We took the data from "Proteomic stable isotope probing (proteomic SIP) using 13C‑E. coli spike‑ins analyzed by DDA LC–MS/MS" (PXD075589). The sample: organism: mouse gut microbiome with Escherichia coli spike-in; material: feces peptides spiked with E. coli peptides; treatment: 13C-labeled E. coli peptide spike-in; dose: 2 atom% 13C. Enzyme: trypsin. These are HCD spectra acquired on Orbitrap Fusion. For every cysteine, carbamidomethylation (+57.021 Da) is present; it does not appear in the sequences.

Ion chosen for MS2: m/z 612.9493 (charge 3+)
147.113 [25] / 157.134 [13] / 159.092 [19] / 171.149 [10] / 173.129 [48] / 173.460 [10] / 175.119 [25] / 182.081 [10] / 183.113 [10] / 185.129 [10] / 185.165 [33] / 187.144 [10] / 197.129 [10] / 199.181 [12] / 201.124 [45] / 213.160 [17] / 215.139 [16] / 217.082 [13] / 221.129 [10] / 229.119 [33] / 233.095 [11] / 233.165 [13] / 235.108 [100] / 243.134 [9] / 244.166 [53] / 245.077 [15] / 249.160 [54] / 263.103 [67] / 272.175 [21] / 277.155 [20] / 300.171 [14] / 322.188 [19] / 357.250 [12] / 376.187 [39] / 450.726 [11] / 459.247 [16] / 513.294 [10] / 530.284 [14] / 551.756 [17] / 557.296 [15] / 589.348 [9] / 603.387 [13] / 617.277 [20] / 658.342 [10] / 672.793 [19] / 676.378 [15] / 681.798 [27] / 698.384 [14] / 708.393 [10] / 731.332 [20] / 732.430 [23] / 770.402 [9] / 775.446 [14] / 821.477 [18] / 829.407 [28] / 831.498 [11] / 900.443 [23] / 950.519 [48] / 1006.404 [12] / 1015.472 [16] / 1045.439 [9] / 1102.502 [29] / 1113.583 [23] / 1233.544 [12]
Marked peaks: 175.119 (y_1 +R) | 322.188 (y_2 +F) | 459.247 (y_3 +H) | 530.284 (y_4 +A) | 658.342 (y_5 +Q) | 829.407 (y_7 +GN) | 900.443 (y_8 +A) | 450.726 (y_8^2+) | 1015.472 (y_9 +D) | 1102.502 (y_10 +S) | 551.756 (y_10^2+) | 1233.544 (y_11 +M) | 617.277 (y_11^2+) | 681.798 (y_12^2+ +E) | 731.332 (y_13^2+ +V) | 263.103 (b_2 +DF) | 376.187 (b_3 +L) | 672.793 (y_12-18^2+) | 235.108 (a_2)
Ranked matches:
1. DFLVEMSDAGNQAHFR	very strong
Chemical formula: C79H117N23O26S
Precursor error: -0.0 ppm
Matched intensity: 38%
Bonds covered: 13 of 15
Precursor neutral mass: 1835.826 Da